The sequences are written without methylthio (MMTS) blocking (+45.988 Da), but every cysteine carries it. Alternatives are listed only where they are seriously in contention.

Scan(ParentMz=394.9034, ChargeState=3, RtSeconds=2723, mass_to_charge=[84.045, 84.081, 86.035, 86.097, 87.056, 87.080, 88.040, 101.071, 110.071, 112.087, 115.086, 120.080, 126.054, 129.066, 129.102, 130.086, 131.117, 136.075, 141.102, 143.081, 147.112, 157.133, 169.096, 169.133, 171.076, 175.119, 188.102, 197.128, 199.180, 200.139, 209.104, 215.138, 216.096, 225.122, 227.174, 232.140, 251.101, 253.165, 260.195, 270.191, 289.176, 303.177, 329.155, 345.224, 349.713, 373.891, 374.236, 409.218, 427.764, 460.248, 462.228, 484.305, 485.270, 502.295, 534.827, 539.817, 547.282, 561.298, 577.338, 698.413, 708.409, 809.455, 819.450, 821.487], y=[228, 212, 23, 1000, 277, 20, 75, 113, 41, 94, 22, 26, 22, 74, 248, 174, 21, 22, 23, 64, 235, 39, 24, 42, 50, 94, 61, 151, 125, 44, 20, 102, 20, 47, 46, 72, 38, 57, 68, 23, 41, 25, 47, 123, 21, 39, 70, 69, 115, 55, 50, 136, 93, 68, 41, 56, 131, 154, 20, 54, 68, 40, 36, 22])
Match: NTLRPVQNIK (0.99)
Mods: none
Molecular formula: C51H91N17O15
Matched intensity: 65%
Backbone bonds with an ion: 8 of 9
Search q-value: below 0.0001
Taxon: Saccharomyces cerevisiae
Order not shown by the fragments: P5-V6
Peak labels:
147.112: y1
260.195: y2
374.236: y3
502.295: y4
698.413: y6
349.713: y6++
427.764: y7++
484.305: y8++
534.827: y9++
216.096: b2
809.455: b7
129.102: y1-H2O
130.086: y1-NH3
485.270: y4-NH3
87.056: a1
188.102: a2
169.133: internal PV-CO
197.128: internal PV
215.138: internal TL
270.191: internal LR
84.045: immonium Q-NH3
84.081: immonium K-NH3
86.097: immonium L/I
101.071: immonium Q
112.087: immonium R-NH3

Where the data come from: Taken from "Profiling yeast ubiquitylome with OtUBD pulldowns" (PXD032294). Sample from Saccharomyces cerevisiae. Sample details: material: whole cell lysate, affinity pulldown eluate; medium: YPD; time: mid-exponential phase. The protein sample was treated with trypsin for digestion. Run on Q Exactive.